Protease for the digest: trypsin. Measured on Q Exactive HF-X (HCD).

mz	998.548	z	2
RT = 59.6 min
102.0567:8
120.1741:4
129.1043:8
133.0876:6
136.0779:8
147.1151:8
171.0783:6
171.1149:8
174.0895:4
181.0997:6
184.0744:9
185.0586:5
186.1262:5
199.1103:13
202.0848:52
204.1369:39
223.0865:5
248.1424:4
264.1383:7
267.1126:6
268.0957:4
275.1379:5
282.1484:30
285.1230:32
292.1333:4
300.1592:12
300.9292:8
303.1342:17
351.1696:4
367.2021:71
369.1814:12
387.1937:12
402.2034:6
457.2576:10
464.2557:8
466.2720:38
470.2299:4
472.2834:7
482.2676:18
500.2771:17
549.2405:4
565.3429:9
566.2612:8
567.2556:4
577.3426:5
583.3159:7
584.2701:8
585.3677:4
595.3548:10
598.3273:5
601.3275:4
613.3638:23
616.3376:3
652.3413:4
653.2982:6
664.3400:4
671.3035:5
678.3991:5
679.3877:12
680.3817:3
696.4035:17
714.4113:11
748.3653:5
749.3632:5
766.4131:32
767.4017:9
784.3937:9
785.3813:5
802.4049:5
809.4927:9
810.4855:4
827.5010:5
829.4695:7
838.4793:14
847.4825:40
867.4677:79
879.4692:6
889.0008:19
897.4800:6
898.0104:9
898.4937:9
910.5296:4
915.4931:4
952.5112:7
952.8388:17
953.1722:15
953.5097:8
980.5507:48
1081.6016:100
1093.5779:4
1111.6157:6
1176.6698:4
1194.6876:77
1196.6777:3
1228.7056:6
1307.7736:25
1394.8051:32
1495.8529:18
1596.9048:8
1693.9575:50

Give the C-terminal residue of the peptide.
Residue: lysine (K).

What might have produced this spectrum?
- NSTPTTSLLTITSNVVYGK [99%]

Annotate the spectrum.
m/z 129.1043: y1-H2O
m/z 136.0779: imm(Y)
m/z 147.1151: y1
m/z 171.1149: int. TP-CO
m/z 174.0895: a2
m/z 181.0997: int. TP-H2O
m/z 184.0744: b2-H2O
m/z 185.0586: b2-NH3
m/z 186.1262: y2-H2O
m/z 199.1103: int. TP
m/z 202.0848: b2
m/z 204.1369: y2
m/z 275.1379: a3
m/z 282.1484: int. TPT-H2O
m/z 285.1230: b3-H2O
m/z 300.1592: int. TPT
m/z 303.1342: b3
m/z 367.2021: y3
m/z 387.1937: int. STPT
m/z 402.2034: int. TSNV
m/z 466.2720: y4
m/z 482.2676: y9-NH3²⁺
m/z 500.2771: int. PTTSL
m/z 565.3429: y5
m/z 584.2701: b6-H2O
m/z 613.3638: int. PTTSLL
m/z 671.3035: b7-H2O
m/z 679.3877: y6
m/z 766.4131: y7
m/z 784.3937: b8-H2O
m/z 785.3813: b8-NH3
m/z 802.4049: b8
m/z 838.4793: y16-H2O²⁺
m/z 847.4825: y16²⁺
m/z 867.4677: y8
m/z 889.0008: y17-H2O²⁺
m/z 897.4800: b9-H2O
m/z 898.0104: y17²⁺
m/z 915.4931: b9
m/z 980.5507: y9
m/z 1081.6016: y10
m/z 1111.6157: b11-H2O
m/z 1176.6698: y11-H2O
m/z 1194.6876: y11
m/z 1307.7736: y12
m/z 1394.8051: y13
m/z 1495.8529: y14
m/z 1596.9048: y15
m/z 1693.9575: y16